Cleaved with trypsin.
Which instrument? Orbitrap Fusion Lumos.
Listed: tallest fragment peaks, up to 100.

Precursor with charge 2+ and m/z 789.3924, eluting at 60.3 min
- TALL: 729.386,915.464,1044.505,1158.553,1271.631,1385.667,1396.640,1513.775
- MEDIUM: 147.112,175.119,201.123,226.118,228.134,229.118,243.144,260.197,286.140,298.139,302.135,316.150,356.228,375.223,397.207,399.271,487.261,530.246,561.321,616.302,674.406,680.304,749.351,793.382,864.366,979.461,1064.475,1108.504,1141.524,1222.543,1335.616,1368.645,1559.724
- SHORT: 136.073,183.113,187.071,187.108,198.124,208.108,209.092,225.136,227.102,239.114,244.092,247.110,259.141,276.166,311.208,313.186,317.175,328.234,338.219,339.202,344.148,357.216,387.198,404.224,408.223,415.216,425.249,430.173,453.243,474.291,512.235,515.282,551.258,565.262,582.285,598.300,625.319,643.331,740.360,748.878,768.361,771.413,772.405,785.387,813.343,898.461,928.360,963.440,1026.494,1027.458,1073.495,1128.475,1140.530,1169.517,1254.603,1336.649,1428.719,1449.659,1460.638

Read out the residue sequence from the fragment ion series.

The precursor ion (m/z 789.3924, charge 2+) has a neutral mass of 1576.770 Da.

From a start of water plus a proton (19.018), the y ions read from the C-terminal end:
y1 175.119: +156.101 = R
y2 276.166: +101.047 = T
y3 404.224: +128.058 = Q
y4 551.258: +147.034 = M(+15.99)
y5 680.304: +129.046 = a mass that would fit E
y6 793.382: +113.078 = L/I
y7 979.461: +186.079 = W
y8 1108.504: +129.043 = E
y9 1222.543: +114.039 = N
y10 1335.616: +113.073 = L/I
y11 1449.659: +114.043 = N
Last y -> MH+ (whole peptide): 128.12 = K

b series, N-terminal end first, starting from the mass of a proton (1.007):
b2 243.144: +242.137 = a gap that could be E + L/I, or K + N
b3 356.228: +113.084 = L/I
b ion 785.387: +429.159 = a gap of unknown composition
b ion 898.461: +113.074 = L/I

These singly charged ions give only part of the sequence: KNLNEWL<129.046>M[Oxidation]QTR. Read L as L or I.

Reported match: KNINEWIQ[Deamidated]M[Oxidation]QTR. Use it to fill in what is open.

Q[Deamidated] accounts for the 129.046 gap (calc. 129.043).
Total: 1576.767 Da calculated, 1576.770 Da from the precursor.

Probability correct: 0.99
Assigned peaks: y1 at 175.12, b2-H2O at 225.14, b2-NH3 at 226.12, b2 at 243.14, y2-NH3 at 259.14, y2 at 276.17, a3 at 328.23, b3-H2O at 338.22, b3-NH3 at 339.20, b3 at 356.23, y3-NH3 at 387.20, y3 at 404.22, int NEW at 430.17, b4-NH3 at 453.24, y4-CH4SO at 487.26, y4 at 551.26, b5-NH3 at 582.29, y5-CH4SO at 616.30, y5 at 680.30, y6-CH4SO at 729.39, b6-NH3 at 768.36, b6 at 785.39, y6 at 793.38, b7 at 898.46, y7-CH4SO at 915.46, y7 at 979.46, y8-CH4SO at 1044.51, y8 at 1108.50, y9-CH4SO at 1158.55, y9 at 1222.54, y10-CH4SO at 1271.63, y10 at 1335.62, b11-H2O at 1385.67, y11 at 1449.66